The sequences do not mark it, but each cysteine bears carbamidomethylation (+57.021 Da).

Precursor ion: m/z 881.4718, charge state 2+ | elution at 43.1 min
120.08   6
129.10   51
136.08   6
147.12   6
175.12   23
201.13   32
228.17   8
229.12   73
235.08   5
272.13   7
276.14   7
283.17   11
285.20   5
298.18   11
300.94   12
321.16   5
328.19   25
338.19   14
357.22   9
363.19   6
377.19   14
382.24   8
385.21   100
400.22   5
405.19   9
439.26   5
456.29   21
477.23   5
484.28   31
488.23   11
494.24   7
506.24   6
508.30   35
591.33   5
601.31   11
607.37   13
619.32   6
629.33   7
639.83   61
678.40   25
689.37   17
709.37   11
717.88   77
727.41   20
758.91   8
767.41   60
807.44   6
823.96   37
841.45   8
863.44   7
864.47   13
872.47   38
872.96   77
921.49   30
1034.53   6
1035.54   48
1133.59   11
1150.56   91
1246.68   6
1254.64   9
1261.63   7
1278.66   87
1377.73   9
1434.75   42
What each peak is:
y1 +R	175.12
y2 +Y	338.19
y4 +GL	508.30
y5 +V	607.37
y6 +A	678.40
y7 +E	807.44
y8 +G	864.47
y9 +G	921.49
y10 +N	1035.54
y11 +D	1150.56
y12 +K	1278.66
y12²⁺	639.83
y13 +V	1377.73
y13²⁺	689.37
y14 +G	1434.75
y14²⁺	717.88
y15²⁺ +V	767.41
y16²⁺ +L	823.96
b2 +DL	229.12
b3 +V	328.19
b4 +G	385.21
b5 +V	484.28
b7 +KD	727.41
b8 +N	841.45
b13	1254.64
y2-NH3	321.16
y12-NH3	1261.63
y14-NH3²⁺	709.37
y15-NH3²⁺	758.91
a2	201.13
a4	357.22
a5	456.29
p-H2O²⁺	872.47
p-NH3²⁺	872.96
internal VK	228.17
internal GVK	285.20
internal GVKD	400.22
imm Y	136.08
Putative peptide: DLVGVKDNGGEAVGLYR (confidence 0.99)
PTMs: none | Formula: C76H124N22O26 | Matched intensity: 83% | Cleavages seen: 15 of 16 | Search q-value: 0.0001 | Organism: Carnobacterium divergens | Observed mass: 1760.929 Da | Order not shown by the fragments: G14-L15

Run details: Recorded for this sample: material: bacterial cells; medium: meat simulation medium; time: exponential growth phase. The enzyme used for digestion was trypsin. Instrument: Q Exactive HF-X; fragmentation: HCD.